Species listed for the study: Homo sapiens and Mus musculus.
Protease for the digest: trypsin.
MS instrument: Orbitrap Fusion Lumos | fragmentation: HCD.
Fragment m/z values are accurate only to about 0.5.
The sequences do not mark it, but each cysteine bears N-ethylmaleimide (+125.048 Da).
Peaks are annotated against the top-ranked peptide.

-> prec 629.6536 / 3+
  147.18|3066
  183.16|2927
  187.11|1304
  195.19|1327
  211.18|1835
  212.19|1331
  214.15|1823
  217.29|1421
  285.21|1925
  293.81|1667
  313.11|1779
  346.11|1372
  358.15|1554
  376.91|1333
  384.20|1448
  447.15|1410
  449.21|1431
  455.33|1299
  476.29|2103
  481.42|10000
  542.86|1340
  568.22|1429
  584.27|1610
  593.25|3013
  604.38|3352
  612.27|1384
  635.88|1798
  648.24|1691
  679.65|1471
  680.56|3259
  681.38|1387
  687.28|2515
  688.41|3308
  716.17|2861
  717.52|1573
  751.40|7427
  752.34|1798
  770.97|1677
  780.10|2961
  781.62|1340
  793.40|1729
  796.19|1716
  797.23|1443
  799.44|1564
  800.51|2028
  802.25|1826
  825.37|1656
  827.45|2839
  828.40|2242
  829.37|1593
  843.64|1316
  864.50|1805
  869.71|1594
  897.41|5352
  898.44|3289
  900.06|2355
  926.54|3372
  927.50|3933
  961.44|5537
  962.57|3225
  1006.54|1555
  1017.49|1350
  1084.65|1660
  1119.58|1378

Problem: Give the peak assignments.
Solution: 481.42 y8^2+ | 751.40 y6 | 961.44 y8 | 926.54 b8 | 604.38 y5 or y10^2+ | 680.56 b6 | 962.57 y8 isotope | 593.25 b5 | 827.45 b7 | 476.29 y4 | 214.15 a2 or y2-H2O | 864.50 y7 | 752.34 y6 isotope | 648.24 y11^2+ | 770.97 b13^2+ | 681.38 b6 isotope | 195.19 b3^2+

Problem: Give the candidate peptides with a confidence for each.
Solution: KLFGFSFVPLM(+15.99)QEDGR
Conf.: 99%
Alternatives: none

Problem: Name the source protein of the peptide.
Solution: Dedicator of cytokinesis protein 4 (DOCK4, Q8N1I0, Homo sapiens), residues 501 to 516; the same sequence is also encoded elsewhere (other genes: 1).

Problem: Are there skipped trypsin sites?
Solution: No cut occurred after K1, so the count is 1.

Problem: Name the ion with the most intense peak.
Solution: m/z 481.42 represents y8^2+, namely the last 8 residues (PLMQEDGR), charge 2+.